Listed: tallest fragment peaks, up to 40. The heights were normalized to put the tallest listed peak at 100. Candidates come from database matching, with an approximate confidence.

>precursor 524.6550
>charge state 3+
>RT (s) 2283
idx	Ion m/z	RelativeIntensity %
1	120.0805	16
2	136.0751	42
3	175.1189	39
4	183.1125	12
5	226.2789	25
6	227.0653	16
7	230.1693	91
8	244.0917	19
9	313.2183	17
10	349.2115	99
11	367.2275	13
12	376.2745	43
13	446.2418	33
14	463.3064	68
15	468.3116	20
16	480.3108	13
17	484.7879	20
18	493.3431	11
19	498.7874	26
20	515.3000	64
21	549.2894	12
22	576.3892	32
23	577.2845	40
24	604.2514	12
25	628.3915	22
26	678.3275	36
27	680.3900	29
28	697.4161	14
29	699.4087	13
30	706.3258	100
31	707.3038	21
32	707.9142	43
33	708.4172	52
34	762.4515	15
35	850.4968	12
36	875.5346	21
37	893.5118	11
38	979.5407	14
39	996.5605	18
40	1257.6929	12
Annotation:
376.27	y1 +K[TMT6plex]
463.31	y2 +S
576.39	y3 +L
762.45	y5 +GE
875.53	y6 +L
697.42	b4
349.21	b4++
996.56	b7 +LGE
498.79	b7++
468.31	b2-NH3
680.39	b4-NH3
850.50	b6-NH3
979.54	b7-NH3
230.17	cleaved tag
Suggested sequence: [TMT6plex]-VRPDLGELSK[TMT6plex]
Match confidence: 99%
Precursor error: -1.1 ppm
Share of listed intensity explained: 41%
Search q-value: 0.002
Protein's organism: Homo sapiens
Observed mass: 1570.943 Da
Specificity: one end was not made by the enzyme

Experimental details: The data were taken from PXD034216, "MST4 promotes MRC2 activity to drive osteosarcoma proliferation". Organism: Homo sapiens. Experimental condition: strain: SaOS-2; material: osteosarcoma cells; tmt mix: MST4 overexpression and empty vector control, three replicates each. The peptides come from proteins digested with trypsin. MS instrument: Orbitrap Fusion | fragmentation: HCD.